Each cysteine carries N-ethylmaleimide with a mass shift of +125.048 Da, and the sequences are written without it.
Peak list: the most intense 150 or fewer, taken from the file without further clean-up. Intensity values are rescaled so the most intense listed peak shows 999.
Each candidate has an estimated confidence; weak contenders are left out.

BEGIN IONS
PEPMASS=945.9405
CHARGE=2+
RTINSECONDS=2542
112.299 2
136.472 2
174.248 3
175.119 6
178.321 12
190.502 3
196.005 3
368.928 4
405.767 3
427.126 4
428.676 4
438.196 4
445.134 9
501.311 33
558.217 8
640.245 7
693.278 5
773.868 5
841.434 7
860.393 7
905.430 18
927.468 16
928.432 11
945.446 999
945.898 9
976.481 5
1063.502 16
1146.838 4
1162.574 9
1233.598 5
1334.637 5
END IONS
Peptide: ETGGPDTAVSAPQLESGM(ox)K
Assignment confidence: 0.90
Precursor mass error: -0.6 ppm; Bonds covered: 8 of 18; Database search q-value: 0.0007; Neutral mass: 1889.866 Da; Residues the ladder does not order: E1-G4, P5-D6, P12-E15, S16-K19
Marked peaks: y4+ at 438.196; b7-H2O+ at 640.245; y15++ at 773.868; y8-CH4SO+ at 841.434; y8+ at 905.430; y9+ at 976.481; y10+ at 1063.502; y11+ at 1162.574; y12+ at 1233.598; y13+ at 1334.637

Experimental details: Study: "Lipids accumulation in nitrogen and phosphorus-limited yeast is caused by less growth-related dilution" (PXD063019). The study's record names Yarrowia lipolytica and Rhodotorula toruloides. Sample conditions: strain: IFO0880; material: cells; method: label-free data-dependent acquisition, Orbitrap Fusion Lumos. The protein sample was treated with trypsin for digestion. The data were collected using HCD fragmentation.